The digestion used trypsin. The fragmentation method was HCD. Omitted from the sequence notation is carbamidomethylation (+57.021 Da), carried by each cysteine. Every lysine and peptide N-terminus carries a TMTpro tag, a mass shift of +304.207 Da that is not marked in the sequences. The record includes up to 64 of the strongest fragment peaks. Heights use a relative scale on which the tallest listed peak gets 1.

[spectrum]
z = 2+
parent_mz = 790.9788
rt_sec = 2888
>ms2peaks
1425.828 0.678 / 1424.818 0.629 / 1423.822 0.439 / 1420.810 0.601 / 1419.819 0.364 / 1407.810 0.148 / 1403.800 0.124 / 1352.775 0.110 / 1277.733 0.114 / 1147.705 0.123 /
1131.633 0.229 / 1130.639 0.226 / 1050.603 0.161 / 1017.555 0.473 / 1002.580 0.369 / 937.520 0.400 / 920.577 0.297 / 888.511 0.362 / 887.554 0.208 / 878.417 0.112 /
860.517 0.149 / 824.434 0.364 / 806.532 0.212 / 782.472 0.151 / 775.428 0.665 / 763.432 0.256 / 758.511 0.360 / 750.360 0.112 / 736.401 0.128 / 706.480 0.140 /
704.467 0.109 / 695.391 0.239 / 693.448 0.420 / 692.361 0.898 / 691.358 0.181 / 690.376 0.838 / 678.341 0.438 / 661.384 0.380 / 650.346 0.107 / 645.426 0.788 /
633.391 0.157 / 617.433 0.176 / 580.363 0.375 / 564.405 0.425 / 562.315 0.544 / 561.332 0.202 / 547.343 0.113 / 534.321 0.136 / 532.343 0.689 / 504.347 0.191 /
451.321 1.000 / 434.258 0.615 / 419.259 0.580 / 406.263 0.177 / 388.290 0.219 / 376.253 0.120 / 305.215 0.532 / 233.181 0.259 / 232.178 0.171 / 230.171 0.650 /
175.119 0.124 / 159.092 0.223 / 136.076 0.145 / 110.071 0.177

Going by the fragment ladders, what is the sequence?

Precursor m/z = 790.9788, charge = 2+, neutral mass = 1579.943 Da.

y series, read from the C-terminus, starting from water plus a proton (19.018):
y1 451.321: +432.303 = K(+304.21)
y2 564.405: +113.084 = L/I
y3 693.448: +129.043 = E
y4 806.532: +113.084 = L/I
y5 920.577: +114.045 = N
y7 1147.705: +227.128 = a gap that fits A + R, or L/I + N, or Q + V (order open)
The last y ion falls 433.25 short of MH+, which corresponds to E with the terminal +304.21

b ions read from the N-terminal end; the starting point is a proton (1.007):
b1 434.258: +433.251 = E with the terminal +304.21
b2 562.315: +128.057 = Q
b3 661.384: +99.069 = V
b4 775.428: +114.044 = N
b5 888.511: +113.083 = L/I
b6 1017.555: +129.044 = E
b7 1130.639: +113.084 = L/I
Taking water and the last b ion from MH+ leaves 432.30 = K(+304.21)

The assignment is EQVNIELK, and calculation gives its mass as 1579.943 Da. The masses do not tell L from I, so that choice is not read from the ladders.

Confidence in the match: secure
Peak annotations: 451.321 (y1), 564.405 (y2), 693.448 (y3), 806.532 (y4), 920.577 (y5), 1147.705 (y7), 434.258 (b1), 562.315 (b2), 661.384 (b3), 775.428 (b4), 888.511 (b5), 1017.555 (b6), 1130.639 (b7), 406.263 (a1), 534.321 (a2), 633.391 (a3), 860.517 (a5), 782.472 (prec-17^2+), 305.215 (intact tag), 1131.633 (b7 M+1)